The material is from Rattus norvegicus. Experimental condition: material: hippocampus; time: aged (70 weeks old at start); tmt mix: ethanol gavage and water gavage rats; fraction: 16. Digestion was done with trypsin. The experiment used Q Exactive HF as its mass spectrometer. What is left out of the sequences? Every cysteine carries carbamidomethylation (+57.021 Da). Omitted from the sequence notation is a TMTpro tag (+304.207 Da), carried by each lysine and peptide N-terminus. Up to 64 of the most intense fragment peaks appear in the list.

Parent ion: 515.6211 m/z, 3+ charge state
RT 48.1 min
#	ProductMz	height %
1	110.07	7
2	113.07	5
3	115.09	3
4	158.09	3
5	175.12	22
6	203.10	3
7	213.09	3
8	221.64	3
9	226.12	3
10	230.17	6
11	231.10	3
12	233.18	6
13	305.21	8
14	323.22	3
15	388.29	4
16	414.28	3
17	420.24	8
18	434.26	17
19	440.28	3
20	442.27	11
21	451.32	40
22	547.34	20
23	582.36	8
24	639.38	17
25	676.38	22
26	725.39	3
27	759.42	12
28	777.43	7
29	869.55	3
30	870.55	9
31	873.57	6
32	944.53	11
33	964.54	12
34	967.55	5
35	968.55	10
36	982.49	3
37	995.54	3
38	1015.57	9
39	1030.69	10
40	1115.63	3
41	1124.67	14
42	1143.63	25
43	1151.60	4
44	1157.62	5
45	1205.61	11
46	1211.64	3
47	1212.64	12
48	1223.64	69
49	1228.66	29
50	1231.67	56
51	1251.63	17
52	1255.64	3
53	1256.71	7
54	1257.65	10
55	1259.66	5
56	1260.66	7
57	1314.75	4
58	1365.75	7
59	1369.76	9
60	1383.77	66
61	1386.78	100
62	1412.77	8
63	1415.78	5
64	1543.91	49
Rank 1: ELETEGMK
Confidence: almost certain
Mods: only the fixed ones | Formula: C54[13C]14H115N11[15N]4O22S | Theoretical neutral mass: 1543.8413 Da | Mass error: +0.1 ppm | Share of listed intensity explained: 17% | Bond coverage: 7 of 7 | Organism: Rattus norvegicus
Annotated peaks:
451.32,y1
676.38,b3
547.34,b2
434.26,b1
639.38,y3
759.42,b4-H2O
582.36,y2
305.21,intact tag
777.43,b4